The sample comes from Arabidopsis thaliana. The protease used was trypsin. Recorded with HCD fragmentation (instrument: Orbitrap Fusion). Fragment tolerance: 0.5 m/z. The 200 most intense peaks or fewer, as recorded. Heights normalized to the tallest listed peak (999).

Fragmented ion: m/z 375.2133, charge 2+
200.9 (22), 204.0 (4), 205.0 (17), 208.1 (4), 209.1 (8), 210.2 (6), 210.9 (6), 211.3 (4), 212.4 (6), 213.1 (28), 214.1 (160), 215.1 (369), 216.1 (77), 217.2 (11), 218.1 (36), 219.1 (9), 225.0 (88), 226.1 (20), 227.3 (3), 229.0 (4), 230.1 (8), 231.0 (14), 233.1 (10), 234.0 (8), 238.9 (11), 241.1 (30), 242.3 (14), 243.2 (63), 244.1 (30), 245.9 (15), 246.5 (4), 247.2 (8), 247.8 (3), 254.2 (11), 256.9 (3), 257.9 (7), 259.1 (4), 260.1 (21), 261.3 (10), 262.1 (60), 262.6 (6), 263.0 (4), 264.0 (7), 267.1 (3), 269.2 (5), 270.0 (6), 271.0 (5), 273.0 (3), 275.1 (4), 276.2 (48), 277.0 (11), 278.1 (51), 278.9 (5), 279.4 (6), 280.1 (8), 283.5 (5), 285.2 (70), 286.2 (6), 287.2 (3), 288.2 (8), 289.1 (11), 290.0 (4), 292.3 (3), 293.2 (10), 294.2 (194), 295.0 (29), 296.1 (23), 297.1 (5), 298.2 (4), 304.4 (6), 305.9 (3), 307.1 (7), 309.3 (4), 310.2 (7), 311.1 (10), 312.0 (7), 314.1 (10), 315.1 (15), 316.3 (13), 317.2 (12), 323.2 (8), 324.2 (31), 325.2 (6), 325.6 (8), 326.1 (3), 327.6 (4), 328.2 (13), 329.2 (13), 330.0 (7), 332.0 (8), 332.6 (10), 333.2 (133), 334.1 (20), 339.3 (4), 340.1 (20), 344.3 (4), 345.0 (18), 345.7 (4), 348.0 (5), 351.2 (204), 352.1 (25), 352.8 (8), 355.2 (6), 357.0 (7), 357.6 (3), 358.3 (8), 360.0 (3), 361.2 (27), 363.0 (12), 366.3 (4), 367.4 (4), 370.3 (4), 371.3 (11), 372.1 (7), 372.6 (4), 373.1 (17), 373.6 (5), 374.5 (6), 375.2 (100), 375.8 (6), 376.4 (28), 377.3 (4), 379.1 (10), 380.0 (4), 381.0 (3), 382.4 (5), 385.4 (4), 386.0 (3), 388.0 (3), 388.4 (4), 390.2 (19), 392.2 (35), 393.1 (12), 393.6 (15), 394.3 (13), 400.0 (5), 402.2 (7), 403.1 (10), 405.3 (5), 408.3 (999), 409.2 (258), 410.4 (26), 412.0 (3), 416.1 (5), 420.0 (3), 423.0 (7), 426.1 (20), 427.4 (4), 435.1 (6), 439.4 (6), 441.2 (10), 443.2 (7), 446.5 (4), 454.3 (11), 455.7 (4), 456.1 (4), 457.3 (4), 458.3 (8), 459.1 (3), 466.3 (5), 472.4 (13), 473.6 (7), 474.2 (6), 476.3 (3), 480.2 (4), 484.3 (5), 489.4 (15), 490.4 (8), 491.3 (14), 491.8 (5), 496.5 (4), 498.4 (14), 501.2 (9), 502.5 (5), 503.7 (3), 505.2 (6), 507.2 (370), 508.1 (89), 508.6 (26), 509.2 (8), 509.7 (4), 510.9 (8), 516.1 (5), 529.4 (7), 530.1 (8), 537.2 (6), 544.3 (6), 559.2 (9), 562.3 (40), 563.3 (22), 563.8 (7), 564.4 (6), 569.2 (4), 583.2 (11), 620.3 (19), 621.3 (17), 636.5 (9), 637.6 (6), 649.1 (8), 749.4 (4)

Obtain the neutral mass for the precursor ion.
748.412 Da = 2 × (m/z − 1.00728).

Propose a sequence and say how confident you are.
ELVGGFK - high

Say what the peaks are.
408.3: y4+ | 507.2: y5+ | 215.1: a2+ | 409.2: y4+ 13C | 351.2: y3+ | 294.2: y2+ | 333.2: y3-H2O+ | 508.1: y5+ 13C | 225.0: b2-H2O+ | 243.2: b2+ | 276.2: y2-H2O+ | 324.2: b3-H2O+ | 352.1: y3+ 13C

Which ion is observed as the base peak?
The identity of the m/z 408.3 peak is y4+: the last 4 residues (GGFK), charge 1+.

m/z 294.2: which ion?
m/z 294.2 is y2+: the last 2 residues (FK), charge 1+.